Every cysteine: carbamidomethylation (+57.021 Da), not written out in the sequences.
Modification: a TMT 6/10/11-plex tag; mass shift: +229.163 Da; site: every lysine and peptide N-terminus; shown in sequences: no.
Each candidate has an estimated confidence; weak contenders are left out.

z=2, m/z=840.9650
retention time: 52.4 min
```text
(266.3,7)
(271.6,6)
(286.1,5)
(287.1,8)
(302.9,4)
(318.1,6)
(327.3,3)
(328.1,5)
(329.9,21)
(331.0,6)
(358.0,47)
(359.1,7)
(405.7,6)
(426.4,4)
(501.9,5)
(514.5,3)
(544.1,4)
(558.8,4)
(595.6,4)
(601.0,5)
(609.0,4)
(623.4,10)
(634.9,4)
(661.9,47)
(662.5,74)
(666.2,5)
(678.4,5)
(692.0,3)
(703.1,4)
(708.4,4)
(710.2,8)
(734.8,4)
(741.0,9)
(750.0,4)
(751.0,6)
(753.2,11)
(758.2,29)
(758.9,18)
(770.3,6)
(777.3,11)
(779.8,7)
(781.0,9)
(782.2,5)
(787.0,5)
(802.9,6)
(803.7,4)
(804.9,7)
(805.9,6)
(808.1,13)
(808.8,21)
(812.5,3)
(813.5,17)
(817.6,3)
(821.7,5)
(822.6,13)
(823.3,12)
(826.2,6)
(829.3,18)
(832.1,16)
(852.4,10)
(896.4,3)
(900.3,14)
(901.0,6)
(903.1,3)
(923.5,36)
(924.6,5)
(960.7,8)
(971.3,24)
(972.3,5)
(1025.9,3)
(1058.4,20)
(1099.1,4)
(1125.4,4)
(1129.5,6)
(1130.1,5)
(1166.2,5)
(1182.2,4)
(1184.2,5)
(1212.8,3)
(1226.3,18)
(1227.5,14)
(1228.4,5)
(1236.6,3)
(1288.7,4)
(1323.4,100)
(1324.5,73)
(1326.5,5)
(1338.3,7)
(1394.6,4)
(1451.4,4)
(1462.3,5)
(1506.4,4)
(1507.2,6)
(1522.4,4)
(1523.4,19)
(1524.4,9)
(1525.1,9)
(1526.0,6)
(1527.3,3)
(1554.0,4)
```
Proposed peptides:
- GAPPASAAAPASGASLR - 99%
Mods: only the fixed ones; Formula: C69[13C]4H122N21[15N]O23; Theoretical neutral mass: 1679.9158 Da; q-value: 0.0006; Neutral mass: 1679.915 Da
Identified fragments: 758.2 is y8; 829.3 is y9; 900.3 is y10; 971.3 is y11; 1058.4 is y12; 1129.5 is y13; 1226.3 is y14; 1323.4 is y15; 662.5 is y15 2+; 1394.6 is y16; 287.1 is b1; 358.0 is b2; 623.4 is b5; 710.2 is b6; 852.4 is b8; 923.5 is b9; 329.9 is a2; 753.2 is a7; 832.1 is p-H2O 2+; 359.1 is b2 isotope; 924.6 is b9 isotope; 972.3 is y11 isotope; 1324.5 is y15 isotope

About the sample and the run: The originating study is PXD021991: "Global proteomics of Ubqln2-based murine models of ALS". Organisms in this study: Homo sapiens and Mus musculus. Sample details: material: hippocampus; tmt channels: Ubqln2 knockout and wild type littermates mixed; method: TMT10-plex SPS-MS3, Orbitrap Fusion; fraction: 11. Digest: trypsin. The spectra were recorded with CID fragmentation. The fragment scans are low resolution (about ±0.5 m/z).